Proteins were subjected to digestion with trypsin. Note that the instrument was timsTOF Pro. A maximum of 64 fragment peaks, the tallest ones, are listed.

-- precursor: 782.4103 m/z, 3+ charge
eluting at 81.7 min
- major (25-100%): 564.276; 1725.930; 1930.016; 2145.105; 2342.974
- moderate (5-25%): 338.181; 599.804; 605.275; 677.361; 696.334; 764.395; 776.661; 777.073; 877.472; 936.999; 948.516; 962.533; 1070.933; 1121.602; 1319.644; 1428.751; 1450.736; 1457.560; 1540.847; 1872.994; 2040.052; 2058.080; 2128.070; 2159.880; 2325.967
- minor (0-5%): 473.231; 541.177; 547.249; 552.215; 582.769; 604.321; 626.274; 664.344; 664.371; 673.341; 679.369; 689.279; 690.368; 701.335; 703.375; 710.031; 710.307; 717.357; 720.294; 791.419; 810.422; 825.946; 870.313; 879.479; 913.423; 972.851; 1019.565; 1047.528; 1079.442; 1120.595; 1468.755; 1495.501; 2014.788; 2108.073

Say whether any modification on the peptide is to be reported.
No, there is none to report.

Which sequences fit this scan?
{"SISQGFGQIGHITAALSIPEYR": "confident, 99%"}

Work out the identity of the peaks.
338.181 y2 | 564.276 y4 | 677.361 y5 | 764.395 y6 | 877.472 y7 | 948.516 y8 | 1019.565 y9 | 1120.595 y10 | 1540.847 y14 | 1725.930 y16 | 1872.994 y17 | 936.999 y17^2+ | 1930.016 y18 | 2058.080 y19 | 2145.105 y20 | 473.231 b5 | 1468.755 b15 | 791.419 b16^2+ | 547.249 y4-NH3 | 2040.052 y19-H2O | 2128.070 y20-NH3 | 604.321 b12-H2O^2+ | 690.368 b14-H2O^2+ | 1450.736 b15-H2O | 1121.602 y10 isotope

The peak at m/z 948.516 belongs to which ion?
Identity of m/z 948.516: y8 - the last 8 residues (ALSIPEYR), charge 1+.

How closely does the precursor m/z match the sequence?
Referenced to the computed m/z of 782.4131, the error is -3.6 ppm.

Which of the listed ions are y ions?
y2, y4, y5, y6, y7, y8, y9, y10, y14, y16, y17, y18, y19 and y20.

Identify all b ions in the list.
b5, b15 and b16.